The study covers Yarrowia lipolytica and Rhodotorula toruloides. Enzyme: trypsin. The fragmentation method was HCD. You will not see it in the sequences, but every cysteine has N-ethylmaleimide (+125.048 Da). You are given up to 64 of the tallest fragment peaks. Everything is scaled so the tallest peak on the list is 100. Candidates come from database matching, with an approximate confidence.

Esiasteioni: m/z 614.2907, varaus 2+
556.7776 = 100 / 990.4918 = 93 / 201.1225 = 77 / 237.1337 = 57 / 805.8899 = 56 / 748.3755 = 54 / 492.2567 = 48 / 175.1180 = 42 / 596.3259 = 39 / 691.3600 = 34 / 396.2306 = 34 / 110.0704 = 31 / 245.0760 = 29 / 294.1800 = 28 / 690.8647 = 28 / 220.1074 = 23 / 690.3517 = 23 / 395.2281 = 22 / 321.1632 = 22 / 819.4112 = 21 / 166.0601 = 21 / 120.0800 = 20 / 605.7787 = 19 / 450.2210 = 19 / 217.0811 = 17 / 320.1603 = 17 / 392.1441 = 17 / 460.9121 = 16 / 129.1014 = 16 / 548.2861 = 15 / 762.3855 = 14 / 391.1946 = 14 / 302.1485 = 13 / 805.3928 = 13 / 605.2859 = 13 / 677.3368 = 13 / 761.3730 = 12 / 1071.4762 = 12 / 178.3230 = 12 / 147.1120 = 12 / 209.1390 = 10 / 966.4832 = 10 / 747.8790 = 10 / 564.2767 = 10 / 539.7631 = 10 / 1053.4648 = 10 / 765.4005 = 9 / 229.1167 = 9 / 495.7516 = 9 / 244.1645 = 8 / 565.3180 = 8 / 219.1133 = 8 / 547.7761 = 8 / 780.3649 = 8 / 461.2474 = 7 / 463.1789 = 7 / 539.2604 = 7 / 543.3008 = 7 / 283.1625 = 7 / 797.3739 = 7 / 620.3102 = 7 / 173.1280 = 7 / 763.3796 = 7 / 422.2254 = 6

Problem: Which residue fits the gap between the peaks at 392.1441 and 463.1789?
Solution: The step is 71.0348; alanine (A) has residue mass 71.0371 and matches it.

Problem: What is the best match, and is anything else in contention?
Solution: DEFAAESFRR
Match confidence: 0.99
Other candidates: n/a

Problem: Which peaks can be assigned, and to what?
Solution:
mz,ion
120.0800,immonium F
175.1180,y1
217.0811,a2
245.0760,b2
392.1441,b3
463.1789,b4
492.2567,y8^2
547.7761,y9-18^2
548.2861,y4-17
556.7776,y9^2
565.3180,y4
605.2859,precursor-18^2
605.7787,precursor-17^2
677.3368,y5-17
748.3755,y6-17
765.4005,y6
819.4112,y7-17
966.4832,y8-17
1053.4648,b9

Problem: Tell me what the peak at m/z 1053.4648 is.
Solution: At m/z 1053.4648 the ion is b9, which denotes the first 9 residues (DEFAAESFR), charge 1+.